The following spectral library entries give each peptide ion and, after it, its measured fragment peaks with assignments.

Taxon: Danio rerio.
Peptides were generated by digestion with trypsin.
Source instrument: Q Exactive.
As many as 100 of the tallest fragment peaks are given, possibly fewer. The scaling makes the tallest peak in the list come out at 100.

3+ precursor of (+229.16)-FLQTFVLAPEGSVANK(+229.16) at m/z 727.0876
719.431;100 b4 / 866.500;92 b5 / 230.171;89 cleaved tag / 120.082;81 immonium F / 561.358;79 y3 /
490.322;72 b2 / 701.419;59 b4-H2O / 804.478;38 y6 / 965.564;32 b6 / 618.383;32 b3 /
1656.604;25 / 353.147;25 / 1030.571;23 y8 / 376.276;20 y1 / 102.641;18
Probability correct: 0.99